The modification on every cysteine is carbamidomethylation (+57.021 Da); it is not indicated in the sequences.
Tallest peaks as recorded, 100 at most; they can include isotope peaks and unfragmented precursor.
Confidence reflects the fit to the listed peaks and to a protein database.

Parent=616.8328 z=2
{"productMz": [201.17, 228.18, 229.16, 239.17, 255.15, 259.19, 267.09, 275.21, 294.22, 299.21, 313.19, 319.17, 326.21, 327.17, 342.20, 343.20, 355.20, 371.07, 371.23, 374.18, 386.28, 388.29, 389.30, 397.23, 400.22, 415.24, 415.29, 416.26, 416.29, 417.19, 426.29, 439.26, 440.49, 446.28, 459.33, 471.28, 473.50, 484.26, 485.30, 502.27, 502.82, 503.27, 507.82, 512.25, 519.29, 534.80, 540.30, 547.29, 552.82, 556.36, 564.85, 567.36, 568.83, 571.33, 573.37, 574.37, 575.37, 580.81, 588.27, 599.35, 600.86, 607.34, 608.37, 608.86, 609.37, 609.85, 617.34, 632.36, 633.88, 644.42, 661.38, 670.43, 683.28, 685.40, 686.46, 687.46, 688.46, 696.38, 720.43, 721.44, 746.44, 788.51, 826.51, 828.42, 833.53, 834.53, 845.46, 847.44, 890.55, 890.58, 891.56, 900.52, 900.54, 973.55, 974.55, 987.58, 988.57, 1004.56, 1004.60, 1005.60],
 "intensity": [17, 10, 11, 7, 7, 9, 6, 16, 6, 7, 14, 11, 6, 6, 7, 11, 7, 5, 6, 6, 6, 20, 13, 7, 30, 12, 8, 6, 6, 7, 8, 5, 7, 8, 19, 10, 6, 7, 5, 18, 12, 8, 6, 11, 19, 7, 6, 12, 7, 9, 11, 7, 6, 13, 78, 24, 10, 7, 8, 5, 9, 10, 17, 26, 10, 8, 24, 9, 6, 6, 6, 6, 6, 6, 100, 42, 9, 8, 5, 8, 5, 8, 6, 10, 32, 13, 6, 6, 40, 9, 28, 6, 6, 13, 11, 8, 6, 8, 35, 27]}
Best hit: DLNGFLNAIQK (99%)
Mods: none
Calculated monoisotopic mass: 1231.6561 Da
Precursor error: -4.1 ppm
Explained intensity: 49%
Bonds covered: 8 of 10
From protein: Aspartate aminotransferase, cytoplasmic (AAT2, P23542)
Position in protein: 163-173
Precursor neutral mass: 1231.651 Da
Cleavage: one end was not made by the enzyme
Ion assignments: 201.17 = a2 | 229.16 = b2 | 275.21 = y2 | 326.21 = b3-NH3 | 343.20 = b3 | 371.23 = y3-NH3 | 388.29 = y3 | 400.22 = b4 | 459.33 = y4 | 502.82 = y9^2 | 519.29 = a5 | 547.29 = b5 | 556.36 = y5-NH3 | 573.37 = y5 | 574.37 = y5 13C | 632.36 = a6 | 686.46 = y6 | 687.46 = y6 13C | 746.44 = a7 | 828.42 = b8-NH3 | 833.53 = y7 | 834.53 = y7 13C | 845.46 = b8 | 890.55 = y8 | 987.58 = y9-NH3 | 1004.60 = y9 | 1005.60 = y9 13C

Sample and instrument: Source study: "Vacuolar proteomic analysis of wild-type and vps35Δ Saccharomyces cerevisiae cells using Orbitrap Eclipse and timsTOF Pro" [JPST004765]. Organism(s): Saccharomyces cerevisiae. The sample: strain: BY4741; material: isolated vacuoles; genotype: wild type; time: stationary phase. The digestion used trypsin. Fragment m/z values are accurate only to about 0.5.